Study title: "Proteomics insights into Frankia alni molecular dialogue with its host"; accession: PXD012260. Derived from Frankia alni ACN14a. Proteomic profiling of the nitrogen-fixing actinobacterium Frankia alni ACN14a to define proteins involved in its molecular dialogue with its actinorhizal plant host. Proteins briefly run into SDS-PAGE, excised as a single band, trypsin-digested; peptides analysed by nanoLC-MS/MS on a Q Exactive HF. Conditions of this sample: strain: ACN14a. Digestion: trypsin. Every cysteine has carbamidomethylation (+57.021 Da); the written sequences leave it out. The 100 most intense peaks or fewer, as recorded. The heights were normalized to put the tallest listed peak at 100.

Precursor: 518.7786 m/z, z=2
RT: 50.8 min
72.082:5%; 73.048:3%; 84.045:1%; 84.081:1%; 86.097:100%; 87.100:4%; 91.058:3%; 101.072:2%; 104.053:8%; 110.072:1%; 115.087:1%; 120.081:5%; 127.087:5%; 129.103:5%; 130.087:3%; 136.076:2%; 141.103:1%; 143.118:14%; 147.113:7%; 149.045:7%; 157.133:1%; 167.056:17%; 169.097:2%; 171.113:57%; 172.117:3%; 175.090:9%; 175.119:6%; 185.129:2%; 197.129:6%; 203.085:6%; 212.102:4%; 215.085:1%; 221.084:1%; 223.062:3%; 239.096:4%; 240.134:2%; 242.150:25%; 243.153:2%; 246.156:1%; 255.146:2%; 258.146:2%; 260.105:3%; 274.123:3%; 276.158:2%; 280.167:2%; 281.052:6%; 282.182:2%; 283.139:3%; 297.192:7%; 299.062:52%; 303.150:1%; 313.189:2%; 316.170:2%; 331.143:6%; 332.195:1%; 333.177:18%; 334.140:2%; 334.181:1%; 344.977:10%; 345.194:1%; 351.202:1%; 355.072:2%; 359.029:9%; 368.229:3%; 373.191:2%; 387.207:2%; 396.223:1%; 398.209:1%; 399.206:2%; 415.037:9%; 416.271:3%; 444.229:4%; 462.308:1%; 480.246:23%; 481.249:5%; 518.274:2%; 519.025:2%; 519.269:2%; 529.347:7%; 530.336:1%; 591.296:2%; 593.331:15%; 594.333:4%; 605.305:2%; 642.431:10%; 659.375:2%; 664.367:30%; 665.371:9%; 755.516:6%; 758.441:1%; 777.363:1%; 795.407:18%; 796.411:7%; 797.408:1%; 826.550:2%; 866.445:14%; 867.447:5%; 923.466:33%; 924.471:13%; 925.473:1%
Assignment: LGAMALFGEK, 99%
PTMs: none
Calculated mass: 1035.5423 Da
Share of listed intensity explained: 67%
Cleavages seen: 9 of 9
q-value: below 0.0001
Species: Frankia alni
Measured neutral mass: 1035.543 Da
Annotation: 147.113 [y1] | 276.158 [y2] | 333.177 [y3] | 480.246 [y4] | 593.331 [y5] | 664.367 [y6] | 795.407 [y7] | 398.209 [y7 2+] | 866.445 [y8] | 923.466 [y9] | 171.113 [b2] | 242.150 [b3] | 373.191 [b4] | 444.229 [b5] | 129.103 [y1-H2O] | 130.087 [y1-NH3] | 258.146 [y2-H2O] | 143.118 [a2] | 345.194 [a4] | 157.133 [AL-CO internal] | 175.090 [AM-CO internal] | 185.129 [AL internal] | 203.085 [AM internal] | 260.105 [GAM internal] | 274.123 [AMA internal] | 316.170 [MAL internal] | 331.143 [GAMA internal] | 332.195 [ALF internal] | 334.140 [FGE internal] | 387.207 [AMAL internal] | 84.045 [E-H2O immonium] | 84.081 [K-NH3 immonium] | 86.097 [L/I immonium] | 104.053 [M immonium] | 120.081 [F immonium] | 87.100 [L/I immonium M+1] | 172.117 [b2 M+1] | 243.153 [b3 M+1] | 334.181 [y3 M+1] | 481.249 [y4 M+1] | 594.333 [y5 M+1] | 665.371 [y6 M+1] | 796.411 [y7 M+1] | 797.408 [y7 M+2] | 867.447 [y8 M+1] | 924.471 [y9 M+1] | 925.473 [y9 M+2]